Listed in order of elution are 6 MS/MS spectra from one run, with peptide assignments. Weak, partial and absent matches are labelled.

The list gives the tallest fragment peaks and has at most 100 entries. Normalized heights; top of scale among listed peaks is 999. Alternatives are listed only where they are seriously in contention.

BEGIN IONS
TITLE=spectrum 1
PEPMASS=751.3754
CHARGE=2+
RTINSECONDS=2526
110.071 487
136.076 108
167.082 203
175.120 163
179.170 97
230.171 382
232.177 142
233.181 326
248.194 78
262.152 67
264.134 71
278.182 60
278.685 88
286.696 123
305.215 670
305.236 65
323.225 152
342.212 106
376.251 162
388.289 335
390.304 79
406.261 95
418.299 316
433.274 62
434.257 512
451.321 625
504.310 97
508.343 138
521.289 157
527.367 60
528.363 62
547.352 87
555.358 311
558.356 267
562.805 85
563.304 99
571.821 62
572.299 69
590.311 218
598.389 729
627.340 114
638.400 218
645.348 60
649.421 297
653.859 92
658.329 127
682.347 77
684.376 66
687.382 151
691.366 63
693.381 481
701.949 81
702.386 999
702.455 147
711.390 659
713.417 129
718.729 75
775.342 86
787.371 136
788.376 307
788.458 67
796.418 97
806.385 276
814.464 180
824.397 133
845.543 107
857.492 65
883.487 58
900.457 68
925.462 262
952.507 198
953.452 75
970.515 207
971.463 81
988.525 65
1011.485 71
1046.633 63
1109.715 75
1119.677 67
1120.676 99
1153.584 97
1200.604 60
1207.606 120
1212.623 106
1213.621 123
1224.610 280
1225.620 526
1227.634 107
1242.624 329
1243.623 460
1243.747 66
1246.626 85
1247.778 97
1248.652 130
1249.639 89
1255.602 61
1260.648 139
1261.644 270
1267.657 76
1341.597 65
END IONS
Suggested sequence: [TMTpro]-ESS[Phospho]TDFK[TMTpro]
How sure: 0.95
Also possible: none close
Mods: a TMTpro tag on the N-terminus, phosphorylation on S3 and a TMTpro tag on K7
Monoisotopic mass: 1500.7358 Da
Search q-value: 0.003
From protein: Sulfate transporter (SLC26A2, P50443)
Peak annotations:
| m/z | ion |
|---|---|
| 451.321 | y_1 +K[TMTpro] |
| 598.389 | y_2 +F |
| 713.417 | y_3 +D |
| 814.464 | y_4 +T |
| 434.257 | b_1 +[TMTpro]-E |
| 521.289 | b_2 +S |
| 883.487 | y_5-H3PO4 |
| 970.515 | y_6-H3PO4 |
| 590.311 | b_3-H3PO4 |
| 691.366 | b_4-H3PO4 |
| 806.385 | b_5-H3PO4 |
| 953.452 | b_6-H3PO4 |
| 406.261 | a_1 |
| 702.386 | p-H3PO4++ |
| 305.215 | whole tag |

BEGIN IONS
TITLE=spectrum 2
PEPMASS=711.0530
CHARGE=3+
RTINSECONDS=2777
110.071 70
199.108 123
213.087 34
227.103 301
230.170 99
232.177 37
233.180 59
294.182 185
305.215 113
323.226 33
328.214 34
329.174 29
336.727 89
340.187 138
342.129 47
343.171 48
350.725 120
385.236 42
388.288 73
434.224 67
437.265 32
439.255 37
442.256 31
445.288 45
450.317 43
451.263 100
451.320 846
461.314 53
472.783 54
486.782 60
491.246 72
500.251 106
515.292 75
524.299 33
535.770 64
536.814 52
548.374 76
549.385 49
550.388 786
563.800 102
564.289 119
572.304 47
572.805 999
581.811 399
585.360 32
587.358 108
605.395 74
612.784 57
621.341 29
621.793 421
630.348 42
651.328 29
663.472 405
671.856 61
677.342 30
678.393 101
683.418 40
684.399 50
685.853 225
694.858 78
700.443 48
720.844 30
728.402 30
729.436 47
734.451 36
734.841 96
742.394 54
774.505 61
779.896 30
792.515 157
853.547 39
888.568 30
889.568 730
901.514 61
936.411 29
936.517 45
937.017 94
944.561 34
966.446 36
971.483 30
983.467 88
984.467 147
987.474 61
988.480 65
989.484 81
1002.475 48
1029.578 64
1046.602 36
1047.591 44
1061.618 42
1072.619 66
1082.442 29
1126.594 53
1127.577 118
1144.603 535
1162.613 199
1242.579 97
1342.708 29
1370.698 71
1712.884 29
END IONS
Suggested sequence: [TMTpro]-RGS[Phospho]LSNAGDPEIVK[TMTpro]
How sure: 0.99
Also possible: none close
Mods: a TMTpro tag on the N-terminus, phosphorylation on S3 and a TMTpro tag on K14
Monoisotopic mass: 2130.1331 Da
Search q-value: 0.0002
From protein: Nardilysin (NRDC, O43847)
Peak annotations:
| m/z | ion |
|---|---|
| 451.320 | y_1 +K[TMTpro] |
| 550.388 | y_2 +V |
| 663.472 | y_3 +I |
| 792.515 | y_4 +E |
| 889.568 | y_5 +P |
| 445.288 | y_5++ |
| 1061.618 | y_7 +GD |
| 461.314 | b_1 +[TMTpro]-R |
| 343.171 | b_3++ +GS[Phospho] |
| 500.251 | b_6++ +LSN |
| 535.770 | b_7++ +A |
| 1242.579 | b_9 +GD |
| 621.793 | b_9++ |
| 734.841 | b_11++ +PE |
| 774.505 | y_4-H2O |
| 587.358 | b_3-H3PO4 |
| 294.182 | b_3-H3PO4++ |
| 700.443 | b_4-H3PO4 |
| 350.725 | b_4-H3PO4++ |
| 434.224 | b_5-H2O++ |
| 901.514 | b_6-H3PO4 |
| 451.263 | b_6-H3PO4++ |
| 491.246 | b_6-H2O++ |
| 486.782 | b_7-H3PO4++ |
| 1029.578 | b_8-H3PO4 |
| 515.292 | b_8-H3PO4++ |
| 1144.603 | b_9-H3PO4 |
| 572.805 | b_9-H3PO4++ |
| 612.784 | b_9-H2O++ |
| 1370.698 | b_11-H3PO4 |
| 685.853 | b_11-H3PO4++ |
| 742.394 | b_12-H3PO4++ |
| 678.393 | p-H3PO4+++ |
| 199.108 | int PE-CO |
| 213.087 | int DP |
| 227.103 | int PE |
| 340.187 | int PEI |
| 342.129 | int DPE |
| 439.255 | int PEIV |
| 305.215 | whole tag |

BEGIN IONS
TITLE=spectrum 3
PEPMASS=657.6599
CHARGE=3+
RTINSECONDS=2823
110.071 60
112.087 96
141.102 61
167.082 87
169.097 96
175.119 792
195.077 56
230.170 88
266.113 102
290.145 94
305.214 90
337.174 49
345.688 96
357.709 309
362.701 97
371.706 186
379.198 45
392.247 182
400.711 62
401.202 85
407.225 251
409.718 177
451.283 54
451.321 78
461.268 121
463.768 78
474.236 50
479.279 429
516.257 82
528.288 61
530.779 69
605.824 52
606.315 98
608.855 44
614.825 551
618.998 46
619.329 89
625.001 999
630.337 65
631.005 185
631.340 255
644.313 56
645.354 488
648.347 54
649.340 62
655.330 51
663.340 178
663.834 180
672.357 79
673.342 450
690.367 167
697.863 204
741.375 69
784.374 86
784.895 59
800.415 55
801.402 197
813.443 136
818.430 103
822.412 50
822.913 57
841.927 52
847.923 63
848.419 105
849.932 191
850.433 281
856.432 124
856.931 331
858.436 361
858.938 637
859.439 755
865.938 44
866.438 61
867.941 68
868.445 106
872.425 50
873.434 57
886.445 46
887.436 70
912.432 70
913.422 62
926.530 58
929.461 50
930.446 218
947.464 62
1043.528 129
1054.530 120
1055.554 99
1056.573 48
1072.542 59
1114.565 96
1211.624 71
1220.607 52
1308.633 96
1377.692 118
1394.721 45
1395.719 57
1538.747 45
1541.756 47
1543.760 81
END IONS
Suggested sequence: [TMTpro]-SSPS[Phospho]PALEQPFRDR
How sure: 0.99
Also possible: none close
Mods: a TMTpro tag on the N-terminus and phosphorylation on S4
Monoisotopic mass: 1969.9583 Da
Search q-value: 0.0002
From protein: Synergin gamma (SYNRG, Q9UMZ2)
Peak annotations:
| m/z | ion |
|---|---|
| 175.119 | y_1 +R |
| 290.145 | y_2 +D |
| 690.367 | y_5 +PFR |
| 345.688 | y_5++ |
| 818.430 | y_6 +Q |
| 409.718 | y_6++ |
| 947.464 | y_7 +E |
| 474.236 | y_7++ |
| 530.779 | y_8++ +L |
| 614.825 | y_10++ +PA |
| 392.247 | b_1 +[TMTpro]-S |
| 479.279 | b_2 +S |
| 672.357 | y_5-H2O |
| 673.342 | y_5-NH3 |
| 337.174 | y_5-NH3++ |
| 800.415 | y_6-H2O |
| 801.402 | y_6-NH3 |
| 400.711 | y_6-H2O++ |
| 401.202 | y_6-NH3++ |
| 929.461 | y_7-H2O |
| 930.446 | y_7-NH3 |
| 1043.528 | y_8-NH3 |
| 1114.565 | y_9-NH3 |
| 1211.624 | y_10-NH3 |
| 605.824 | y_10-H2O++ |
| 606.315 | y_10-NH3++ |
| 649.340 | y_11-H3PO4++ |
| 1394.721 | y_12-H3PO4 |
| 697.863 | y_12-H3PO4++ |
| 741.375 | y_13-H3PO4++ |
| 461.268 | b_2-H2O |
| 645.354 | b_4-H3PO4 |
| 813.443 | b_6-H3PO4 |
| 926.530 | b_7-H3PO4 |
| 451.283 | a_2 |
| 625.001 | p-H3PO4+++ |
| 141.102 | int PA-CO |
| 169.097 | int PA |
| 516.257 | int PFRD |
| 112.087 | imm. R-NH3 |
| 305.214 | whole tag |
| 1395.719 | y_12-H3PO4 isotope |

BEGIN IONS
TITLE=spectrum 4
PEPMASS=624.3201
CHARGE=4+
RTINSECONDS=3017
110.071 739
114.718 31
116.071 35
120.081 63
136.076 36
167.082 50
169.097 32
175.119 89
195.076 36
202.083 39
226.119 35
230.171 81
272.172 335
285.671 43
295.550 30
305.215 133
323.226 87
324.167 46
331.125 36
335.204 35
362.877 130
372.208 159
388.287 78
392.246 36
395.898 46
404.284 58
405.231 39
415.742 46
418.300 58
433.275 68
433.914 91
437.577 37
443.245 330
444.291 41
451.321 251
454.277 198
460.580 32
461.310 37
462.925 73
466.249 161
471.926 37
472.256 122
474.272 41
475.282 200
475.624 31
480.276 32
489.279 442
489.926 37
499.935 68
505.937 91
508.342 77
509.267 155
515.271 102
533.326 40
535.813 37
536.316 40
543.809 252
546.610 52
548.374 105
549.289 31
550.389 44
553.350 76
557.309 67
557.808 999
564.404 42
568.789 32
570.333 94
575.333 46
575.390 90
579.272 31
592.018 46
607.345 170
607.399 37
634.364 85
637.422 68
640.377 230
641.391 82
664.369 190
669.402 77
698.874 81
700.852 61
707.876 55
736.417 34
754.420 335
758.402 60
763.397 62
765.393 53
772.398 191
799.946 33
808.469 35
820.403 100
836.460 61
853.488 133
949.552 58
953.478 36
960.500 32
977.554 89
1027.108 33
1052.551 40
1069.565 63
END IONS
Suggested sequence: [TMTpro]-RPGQSFHVNSEVNSVLS[Phospho]PR
How sure: 0.99
Also possible: none close
Mods: a TMTpro tag on the N-terminus and phosphorylation on S17
Monoisotopic mass: 2493.2450 Da
From protein: Pumilio homolog 1 (PUM1, Q14671)
Peak annotations:
| m/z | ion |
|---|---|
| 175.119 | y_1 +R |
| 272.172 | y_2 +P |
| 415.742 | b_5++ |
| 977.554 | b_6 +F |
| 489.279 | b_6++ |
| 557.808 | b_7++ +H |
| 372.208 | b_7+++ |
| 607.345 | b_8++ +V |
| 405.231 | b_8+++ |
| 664.369 | b_9++ +N |
| 443.245 | b_9+++ |
| 707.876 | b_10++ +S |
| 472.256 | b_10+++ |
| 772.398 | b_11++ +E |
| 515.271 | b_11+++ |
| 454.277 | y_4-H3PO4 |
| 553.350 | y_5-H3PO4 |
| 640.377 | y_6-H3PO4 |
| 754.420 | y_7-H3PO4 |
| 853.488 | y_8-H3PO4 |
| 1069.565 | y_10-H3PO4 |
| 480.276 | b_6-H2O++ |
| 549.289 | b_7-NH3++ |
| 698.874 | b_10-H2O++ |
| 763.397 | b_11-H2O++ |
| 949.552 | a_6 |
| 202.083 | int NS |
| 331.125 | int NSE |
| 110.071 | imm. H |
| 120.081 | imm. F |
| 305.215 | whole tag |

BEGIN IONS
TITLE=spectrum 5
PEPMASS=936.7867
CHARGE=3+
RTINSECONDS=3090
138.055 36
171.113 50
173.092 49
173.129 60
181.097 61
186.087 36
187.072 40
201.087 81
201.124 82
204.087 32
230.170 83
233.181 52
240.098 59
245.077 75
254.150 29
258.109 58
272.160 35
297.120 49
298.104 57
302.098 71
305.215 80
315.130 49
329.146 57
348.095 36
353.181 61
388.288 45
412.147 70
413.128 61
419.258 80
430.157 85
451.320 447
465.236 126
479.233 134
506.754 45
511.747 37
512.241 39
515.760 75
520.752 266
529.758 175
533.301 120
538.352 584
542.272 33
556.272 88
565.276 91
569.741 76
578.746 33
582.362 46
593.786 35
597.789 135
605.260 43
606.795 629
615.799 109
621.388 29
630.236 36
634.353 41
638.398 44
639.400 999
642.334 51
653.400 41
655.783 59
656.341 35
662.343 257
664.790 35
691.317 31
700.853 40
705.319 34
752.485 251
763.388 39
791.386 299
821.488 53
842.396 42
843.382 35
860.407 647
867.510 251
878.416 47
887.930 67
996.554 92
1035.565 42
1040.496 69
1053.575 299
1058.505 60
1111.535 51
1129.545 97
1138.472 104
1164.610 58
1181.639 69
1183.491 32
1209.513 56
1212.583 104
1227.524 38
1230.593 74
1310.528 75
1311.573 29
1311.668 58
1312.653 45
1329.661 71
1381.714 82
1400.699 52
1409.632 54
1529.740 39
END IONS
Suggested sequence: [TMTpro]-NNEES[Phospho]PTATVAEQGEDITSK[TMTpro]
How sure: 0.99
Also possible: none close
Mods: a TMTpro tag on the N-terminus, phosphorylation on S5 and a TMTpro tag on K20
Monoisotopic mass: 2807.3359 Da
From protein: Peptidyl-prolyl cis-trans isomerase FKBP5 (FKBP5, Q13451)
Peak annotations:
| m/z | ion |
|---|---|
| 451.320 | y_1 +K[TMTpro] |
| 538.352 | y_2 +S |
| 639.400 | y_3 +T |
| 752.485 | y_4 +I |
| 867.510 | y_5 +D |
| 996.554 | y_6 +E |
| 1053.575 | y_7 +G |
| 1181.639 | y_8 +Q |
| 1381.714 | y_10 +AE |
| 419.258 | b_1 +[TMTpro]-N |
| 533.301 | b_2 +N |
| 662.343 | b_3 +E |
| 791.386 | b_4 +E |
| 1227.524 | b_8 |
| 621.388 | y_3-H2O |
| 1035.565 | y_7-H2O |
| 1164.610 | y_8-NH3 |
| 860.407 | b_5-H3PO4 |
| 1058.505 | b_7-H3PO4 |
| 1138.472 | b_7-H2O |
| 1129.545 | b_8-H3PO4 |
| 1209.513 | b_8-H2O |
| 1230.593 | b_9-H3PO4 |
| 1329.661 | b_10-H3PO4 |
| 1409.632 | b_10-H2O |
| 1400.699 | b_11-H3PO4 |
| 1529.740 | b_12-H3PO4 |
| 634.353 | a_3 |
| 763.388 | a_4 |
| 171.113 | int VA |
| 173.092 | int TA |
| 173.129 | int TV-CO |
| 186.087 | int QG |
| 187.072 | int GE |
| 201.087 | int AE |
| 201.124 | int TV |
| 240.098 | int EQ-H2O |
| 245.077 | int ED |
| 254.150 | int ATV-H2O |
| 258.109 | int EQ |
| 272.160 | int ATV |
| 297.120 | int EQG-H2O |
| 302.098 | int GED |
| 315.130 | int EQG |
| 329.146 | int AEQ |
| 430.157 | int QGED |
| 305.215 | whole tag |

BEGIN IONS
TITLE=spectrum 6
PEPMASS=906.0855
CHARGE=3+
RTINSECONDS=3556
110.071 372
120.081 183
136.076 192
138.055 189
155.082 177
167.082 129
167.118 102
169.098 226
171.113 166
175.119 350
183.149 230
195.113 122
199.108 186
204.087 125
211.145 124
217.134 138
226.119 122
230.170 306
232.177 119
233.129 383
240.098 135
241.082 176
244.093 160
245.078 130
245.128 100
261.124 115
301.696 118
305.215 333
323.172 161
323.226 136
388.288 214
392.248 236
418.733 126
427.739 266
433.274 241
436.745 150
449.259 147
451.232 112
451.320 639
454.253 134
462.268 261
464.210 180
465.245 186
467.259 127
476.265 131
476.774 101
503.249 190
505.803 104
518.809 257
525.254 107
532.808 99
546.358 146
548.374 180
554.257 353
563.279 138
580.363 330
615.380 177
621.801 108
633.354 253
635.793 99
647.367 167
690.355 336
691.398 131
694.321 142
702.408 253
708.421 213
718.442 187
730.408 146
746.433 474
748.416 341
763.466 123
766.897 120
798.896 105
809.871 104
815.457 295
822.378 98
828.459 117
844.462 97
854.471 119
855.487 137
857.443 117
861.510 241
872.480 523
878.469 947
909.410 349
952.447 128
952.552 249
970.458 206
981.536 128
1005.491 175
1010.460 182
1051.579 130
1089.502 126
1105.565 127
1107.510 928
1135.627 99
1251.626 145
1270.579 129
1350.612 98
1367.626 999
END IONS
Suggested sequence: [TMTpro]-QLS[Phospho]STS[Phospho]PLAPYPTSQMVSSDR
How sure: 0.60
Also possible: [TMTpro]-QLSS[Phospho]TS[Phospho]PLAPYPTSQMVSSDR [0.15]; [TMTpro]-QLS[Phospho]ST[Phospho]SPLAPYPTSQMVSSDR [0.10]; [TMTpro]-QLSST[Phospho]S[Phospho]PLAPYPTSQMVSSDR [0.05]
From protein: CREB-regulated transcription coactivator 3 (CRTC3, Q6UUV7)
Peak annotations for the leading candidate:
| m/z | ion |
|---|---|
| 175.119 | y_1 +R |
| 464.210 | y_4 +SSD |
| 563.279 | y_5 +V |
| 694.321 | y_6 +M |
| 822.378 | y_7 +Q |
| 909.410 | y_8 +S |
| 1010.460 | y_9 +T |
| 1107.510 | y_10 +P |
| 554.257 | y_10++ |
| 1270.579 | y_11 +Y |
| 635.793 | y_11++ |
| 1367.626 | y_12 +P |
| 433.274 | b_1 +[TMTpro]-Q |
| 546.358 | b_2 +L |
| 1089.502 | y_10-H2O |
| 1350.612 | y_12-NH3 |
| 615.380 | b_3-H3PO4 |
| 702.408 | b_4-H3PO4 |
| 970.458 | b_6-H3PO4 |
| 1251.626 | b_9-H3PO4 |
| 136.076 | imm. Y |
| 305.215 | whole tag |

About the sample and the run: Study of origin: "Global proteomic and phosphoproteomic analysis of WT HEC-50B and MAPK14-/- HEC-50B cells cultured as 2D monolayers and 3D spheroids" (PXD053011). Species: Homo sapiens. Conditions of this sample: strain: HEC-50B; material: cells; time: 12 days culture; extract: phosphopeptides (Fe-NTA enrichment); mixed conditions: wild type and MAPK14 knockout, 2D monolayer and 3D spheroid; fraction: 3. Enzymatic digestion was performed using trypsin. MS/MS on Orbitrap Exploris 480, fragmentation by HCD.